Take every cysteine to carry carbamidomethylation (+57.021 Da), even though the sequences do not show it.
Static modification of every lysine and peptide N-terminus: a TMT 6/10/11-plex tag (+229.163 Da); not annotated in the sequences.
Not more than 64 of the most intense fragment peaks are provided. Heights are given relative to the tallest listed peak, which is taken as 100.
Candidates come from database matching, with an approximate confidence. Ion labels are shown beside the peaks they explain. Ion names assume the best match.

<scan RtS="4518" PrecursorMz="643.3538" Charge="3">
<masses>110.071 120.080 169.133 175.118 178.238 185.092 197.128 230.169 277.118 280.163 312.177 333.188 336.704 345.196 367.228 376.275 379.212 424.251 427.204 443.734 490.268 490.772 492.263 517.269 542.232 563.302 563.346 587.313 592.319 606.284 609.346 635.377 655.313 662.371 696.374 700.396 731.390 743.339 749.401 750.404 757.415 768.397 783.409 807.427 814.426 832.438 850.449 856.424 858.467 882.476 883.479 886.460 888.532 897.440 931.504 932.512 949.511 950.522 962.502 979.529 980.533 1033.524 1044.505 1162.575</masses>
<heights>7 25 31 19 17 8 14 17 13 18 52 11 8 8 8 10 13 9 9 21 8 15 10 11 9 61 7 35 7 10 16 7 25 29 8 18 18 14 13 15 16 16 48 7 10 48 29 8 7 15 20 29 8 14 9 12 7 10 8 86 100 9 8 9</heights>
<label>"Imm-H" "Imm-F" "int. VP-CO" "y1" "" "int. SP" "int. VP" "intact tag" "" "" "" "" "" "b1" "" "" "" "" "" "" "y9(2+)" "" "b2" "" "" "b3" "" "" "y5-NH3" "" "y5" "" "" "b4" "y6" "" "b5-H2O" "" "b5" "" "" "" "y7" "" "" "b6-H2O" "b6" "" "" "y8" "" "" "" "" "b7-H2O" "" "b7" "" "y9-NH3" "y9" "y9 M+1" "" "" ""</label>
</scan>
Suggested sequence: DFAVSTVPVSSPSHLR (confident)
Theoretical neutral mass: 1927.0366 Da
Bond coverage: 12 of 15
Protein match: DDAH family member 2, ADMA-independent (DDAH2, A0ABI7Y225)
Protein's organism: Felis catus
Neutral mass: 1927.040 Da
Residues whose order the peaks leave open: P12-L15

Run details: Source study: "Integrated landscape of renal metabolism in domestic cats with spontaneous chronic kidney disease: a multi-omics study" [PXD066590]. The sample analysed here came from Felis catus. The protease here was trypsin. The mass spectrometer used for acquisition was Orbitrap Fusion Lumos.